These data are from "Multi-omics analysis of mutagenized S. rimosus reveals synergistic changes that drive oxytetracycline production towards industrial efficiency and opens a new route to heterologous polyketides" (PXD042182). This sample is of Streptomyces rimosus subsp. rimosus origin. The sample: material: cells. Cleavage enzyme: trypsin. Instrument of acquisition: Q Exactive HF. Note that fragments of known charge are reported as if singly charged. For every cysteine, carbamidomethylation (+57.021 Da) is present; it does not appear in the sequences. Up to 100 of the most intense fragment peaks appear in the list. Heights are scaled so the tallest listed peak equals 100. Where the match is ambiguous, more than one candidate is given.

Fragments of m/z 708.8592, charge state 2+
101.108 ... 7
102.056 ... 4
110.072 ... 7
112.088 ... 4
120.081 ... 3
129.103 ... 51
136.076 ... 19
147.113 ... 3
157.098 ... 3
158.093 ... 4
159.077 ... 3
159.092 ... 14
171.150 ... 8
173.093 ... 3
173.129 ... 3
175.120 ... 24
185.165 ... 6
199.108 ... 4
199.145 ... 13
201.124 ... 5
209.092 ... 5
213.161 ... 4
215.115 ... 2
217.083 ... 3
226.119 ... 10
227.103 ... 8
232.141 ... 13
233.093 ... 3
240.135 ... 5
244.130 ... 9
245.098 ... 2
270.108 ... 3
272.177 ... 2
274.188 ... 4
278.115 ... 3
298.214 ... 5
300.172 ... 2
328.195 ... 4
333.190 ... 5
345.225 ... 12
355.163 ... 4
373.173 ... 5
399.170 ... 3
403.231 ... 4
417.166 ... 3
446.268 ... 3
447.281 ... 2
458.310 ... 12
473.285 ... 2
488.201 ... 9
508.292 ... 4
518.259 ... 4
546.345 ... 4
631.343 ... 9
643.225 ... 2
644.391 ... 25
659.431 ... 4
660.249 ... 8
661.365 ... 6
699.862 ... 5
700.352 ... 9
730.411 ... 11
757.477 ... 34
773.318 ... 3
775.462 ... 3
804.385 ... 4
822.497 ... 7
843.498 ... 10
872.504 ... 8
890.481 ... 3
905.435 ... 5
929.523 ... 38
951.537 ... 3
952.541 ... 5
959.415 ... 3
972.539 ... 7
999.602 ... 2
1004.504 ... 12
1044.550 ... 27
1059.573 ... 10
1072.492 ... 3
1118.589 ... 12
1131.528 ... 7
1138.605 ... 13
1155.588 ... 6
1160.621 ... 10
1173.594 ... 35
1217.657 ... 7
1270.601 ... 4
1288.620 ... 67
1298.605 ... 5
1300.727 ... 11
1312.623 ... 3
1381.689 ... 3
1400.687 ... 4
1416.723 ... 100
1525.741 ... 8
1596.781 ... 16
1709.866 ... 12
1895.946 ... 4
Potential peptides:
* KDEDGDIWLLGR: 0.99
PTMs: none; Calculated mass: 1415.7045 Da; Precursor error: -0.5 ppm; Share of listed intensity explained: 55%; Cleavages seen: 11 of 11; Taxon: Streptomyces rimosus; Neutral mass: 1415.704 Da
Peak assignments:
  101.108 a1
  102.056 Imm-E
  112.088 Imm-R-NH3
  158.093 y1-NH3
  159.092 Imm-W
  175.120 y1
  215.115 y2-NH3
  226.119 b2-H2O
  227.103 b2-NH3
  232.141 y2
  244.130 b2
  272.177 internal-IW-CO
  300.172 internal-IW
  328.195 y3-NH3
  345.225 y3
  355.163 b3-H2O
  373.173 b3
  458.310 y4
  488.201 b4
  643.225 b6-NH3
  644.391 y5
  660.249 b6
  699.862 precursor-H2O(2+)
  700.352 precursor-NH3(2+)
  757.477 y6
  872.504 y7
  929.523 y8
  959.415 b8
  1044.550 y9
  1072.492 b9
  1155.588 y10-H2O
  1173.594 y10
  1270.601 y11-H2O
  1288.620 y11
  1416.723 precursor